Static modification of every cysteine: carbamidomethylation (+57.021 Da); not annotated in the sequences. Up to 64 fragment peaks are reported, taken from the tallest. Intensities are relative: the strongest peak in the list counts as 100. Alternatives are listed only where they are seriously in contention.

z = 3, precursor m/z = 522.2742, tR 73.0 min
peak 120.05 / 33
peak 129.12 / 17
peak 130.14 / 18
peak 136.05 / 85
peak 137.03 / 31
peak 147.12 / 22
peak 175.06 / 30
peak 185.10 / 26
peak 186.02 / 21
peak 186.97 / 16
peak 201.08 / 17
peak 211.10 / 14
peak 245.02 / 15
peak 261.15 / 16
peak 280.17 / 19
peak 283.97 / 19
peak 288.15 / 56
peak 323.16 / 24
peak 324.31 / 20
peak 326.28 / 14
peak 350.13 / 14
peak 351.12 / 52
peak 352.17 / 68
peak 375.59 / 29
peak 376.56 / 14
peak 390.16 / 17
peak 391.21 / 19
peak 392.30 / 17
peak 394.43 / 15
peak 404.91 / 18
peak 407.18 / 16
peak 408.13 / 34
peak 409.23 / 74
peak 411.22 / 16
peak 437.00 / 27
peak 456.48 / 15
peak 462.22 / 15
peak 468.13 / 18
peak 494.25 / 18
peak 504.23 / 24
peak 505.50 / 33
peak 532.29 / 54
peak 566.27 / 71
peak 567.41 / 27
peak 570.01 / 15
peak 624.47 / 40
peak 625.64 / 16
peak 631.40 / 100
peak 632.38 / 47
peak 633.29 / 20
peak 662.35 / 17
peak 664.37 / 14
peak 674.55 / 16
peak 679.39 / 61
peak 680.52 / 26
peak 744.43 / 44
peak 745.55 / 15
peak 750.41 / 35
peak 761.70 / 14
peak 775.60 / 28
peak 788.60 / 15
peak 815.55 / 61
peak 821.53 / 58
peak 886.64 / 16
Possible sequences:
  HAANGDLAAIVEDLR - confident, 99%
PTMs: none
Mass error: +0.2 ppm
Share of listed intensity explained: 42%
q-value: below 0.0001
From protein: Ankyrin repeat-containing protein (TGME49_234510, S8EWL9)
Location: 193-207
Taxon: Toxoplasma gondii
Order not fixed by the main ion series: H1-A3, N4-D6, E12-D13
What each peak is: 175.06 = y_1, 280.17 = b_3, 288.15 = y_2, 408.13 = y_7++, 411.22 = b_9++, 468.13 = b_10++, 532.29 = y_4, 566.27 = b_6, 567.41 = b_6 13C, 631.40 = y_5, 632.38 = y_5 13C, 679.39 = b_7, 680.52 = b_7 13C, 744.43 = y_6, 745.55 = y_6 13C, 750.41 = b_8, 815.55 = y_7, 821.53 = b_9, 886.64 = y_8

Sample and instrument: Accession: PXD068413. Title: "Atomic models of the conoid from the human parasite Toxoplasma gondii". The specimen is from Toxoplasma gondii. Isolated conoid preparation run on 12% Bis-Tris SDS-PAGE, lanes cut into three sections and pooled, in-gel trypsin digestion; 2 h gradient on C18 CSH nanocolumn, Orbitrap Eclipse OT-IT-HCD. The proteins underwent trypsin digestion. The measurements were made on Orbitrap Eclipse. Fragment m/z values are accurate only to about 0.5.